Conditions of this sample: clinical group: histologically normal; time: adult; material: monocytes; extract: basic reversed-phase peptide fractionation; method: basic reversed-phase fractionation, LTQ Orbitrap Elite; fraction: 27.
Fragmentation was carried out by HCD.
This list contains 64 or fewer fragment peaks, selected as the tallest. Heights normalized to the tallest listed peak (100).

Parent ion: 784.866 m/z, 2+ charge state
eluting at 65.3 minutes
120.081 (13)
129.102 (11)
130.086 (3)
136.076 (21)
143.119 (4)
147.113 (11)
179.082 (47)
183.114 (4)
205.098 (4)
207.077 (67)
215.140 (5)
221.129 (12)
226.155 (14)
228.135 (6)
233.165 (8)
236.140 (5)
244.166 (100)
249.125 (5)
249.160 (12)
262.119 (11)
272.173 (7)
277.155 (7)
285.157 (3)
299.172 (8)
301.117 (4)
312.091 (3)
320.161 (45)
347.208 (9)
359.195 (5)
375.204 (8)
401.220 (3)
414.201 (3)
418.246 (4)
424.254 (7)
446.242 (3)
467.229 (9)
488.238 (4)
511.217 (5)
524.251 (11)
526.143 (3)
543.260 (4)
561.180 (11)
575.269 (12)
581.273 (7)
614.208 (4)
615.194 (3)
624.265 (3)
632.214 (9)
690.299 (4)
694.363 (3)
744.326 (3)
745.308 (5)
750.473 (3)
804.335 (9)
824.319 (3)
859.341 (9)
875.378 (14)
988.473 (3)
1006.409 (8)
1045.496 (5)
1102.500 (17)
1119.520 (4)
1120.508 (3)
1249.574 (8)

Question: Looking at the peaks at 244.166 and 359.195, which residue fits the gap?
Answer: A gap of 115.029 fits aspartate (D), residue mass 115.027.

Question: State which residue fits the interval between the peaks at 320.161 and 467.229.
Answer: The difference is 147.068, which corresponds to phenylalanine (F), residue mass 147.068.

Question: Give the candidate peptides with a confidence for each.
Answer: [+43.0058]-YLFGGLANDSEDPK
Reliability: 0.99

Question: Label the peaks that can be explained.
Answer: y1 (147.113), y2 (244.166), y3 (359.195), y4 (488.238), y5 (575.269), y6 (690.299), y7 (804.335), y8 (875.378), y9 (988.473), y10 (1045.496), y11 (1102.500), y12 (1249.574), b1 (207.077), b2 (320.161), b3 (467.229), b4 (524.251), b5 (581.273), b6 (694.363), y1-H2O (129.102), y1-NH3 (130.086), y2-H2O (226.155), a1 (179.082), int. FG (205.098), int. GGL (228.135), int. FGG (262.119), int. LAN (299.172), int. AND (301.117), int. LFGG (375.204), int. LAND (414.201), Imm-F (120.081), Imm-Y (136.076)

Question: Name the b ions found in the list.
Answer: b1, b2, b3, b4, b5 and b6.

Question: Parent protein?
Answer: Host cell factor 1 (HCFC1, P51610), residues 150 to 163.

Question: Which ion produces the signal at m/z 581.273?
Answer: m/z 581.273 is b5: the first 5 residues (YLFGG), charge 1+.

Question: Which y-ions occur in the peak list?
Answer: y1, y2, y3, y4, y5, y6, y7, y8, y9, y10, y11 and y12.